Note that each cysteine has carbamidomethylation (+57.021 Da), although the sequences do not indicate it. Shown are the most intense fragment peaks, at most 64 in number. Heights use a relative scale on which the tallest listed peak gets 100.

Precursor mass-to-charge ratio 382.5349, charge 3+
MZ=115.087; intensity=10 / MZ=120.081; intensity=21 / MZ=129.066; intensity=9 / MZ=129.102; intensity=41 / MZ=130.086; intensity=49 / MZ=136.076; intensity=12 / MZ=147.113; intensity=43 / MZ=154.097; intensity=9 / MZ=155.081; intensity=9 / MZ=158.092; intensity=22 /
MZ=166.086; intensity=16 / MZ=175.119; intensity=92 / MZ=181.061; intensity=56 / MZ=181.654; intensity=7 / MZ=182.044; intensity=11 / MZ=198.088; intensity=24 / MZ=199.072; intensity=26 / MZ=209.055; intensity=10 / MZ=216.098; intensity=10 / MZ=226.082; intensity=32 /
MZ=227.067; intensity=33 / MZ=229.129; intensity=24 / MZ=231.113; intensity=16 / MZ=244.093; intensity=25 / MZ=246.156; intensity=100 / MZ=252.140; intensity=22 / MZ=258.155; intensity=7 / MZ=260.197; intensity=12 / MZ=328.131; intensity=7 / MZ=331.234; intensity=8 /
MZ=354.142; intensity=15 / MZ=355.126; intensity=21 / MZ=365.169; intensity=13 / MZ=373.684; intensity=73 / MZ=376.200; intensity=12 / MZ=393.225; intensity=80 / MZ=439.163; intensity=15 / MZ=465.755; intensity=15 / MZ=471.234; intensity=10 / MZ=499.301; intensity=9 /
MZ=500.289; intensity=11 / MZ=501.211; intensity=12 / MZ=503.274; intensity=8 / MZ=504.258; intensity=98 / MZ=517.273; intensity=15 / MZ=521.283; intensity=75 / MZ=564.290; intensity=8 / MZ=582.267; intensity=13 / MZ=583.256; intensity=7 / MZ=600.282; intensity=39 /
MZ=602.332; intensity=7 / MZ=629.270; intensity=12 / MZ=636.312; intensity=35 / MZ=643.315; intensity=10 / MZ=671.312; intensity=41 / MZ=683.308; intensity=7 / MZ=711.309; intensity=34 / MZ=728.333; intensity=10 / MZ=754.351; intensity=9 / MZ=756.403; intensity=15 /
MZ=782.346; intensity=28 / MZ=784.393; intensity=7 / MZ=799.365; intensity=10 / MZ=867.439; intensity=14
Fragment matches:
147.11 → y_1
260.20 → y_2
331.23 → y_3
465.76 → y_8++
216.10 → b_2
129.10 → y_1-H2O
130.09 → y_1-NH3
198.09 → b_2-H2O
199.07 → b_2-NH3
Top candidate: SQNRAEEAIK
Assignment confidence: 0.90
Modifications: none
Error: -0.7 ppm
Matched intensity: 15%
Protein: Probable beta-ketoacyl CoA thiolase FadA3 (fadA3, O53422)
Precursor neutral mass: 1144.583 Da

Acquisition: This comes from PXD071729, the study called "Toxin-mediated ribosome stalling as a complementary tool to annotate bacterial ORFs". The sample under study is from Mycobacterium tuberculosis H37Rv. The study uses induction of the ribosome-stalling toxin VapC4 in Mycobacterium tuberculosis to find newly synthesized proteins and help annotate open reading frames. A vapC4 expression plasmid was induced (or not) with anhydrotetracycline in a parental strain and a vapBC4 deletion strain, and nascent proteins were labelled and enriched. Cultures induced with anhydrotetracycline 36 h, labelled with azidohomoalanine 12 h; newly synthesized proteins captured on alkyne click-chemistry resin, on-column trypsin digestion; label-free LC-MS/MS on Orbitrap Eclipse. The sample was digested using trypsin. The peptides were measured on Orbitrap Eclipse.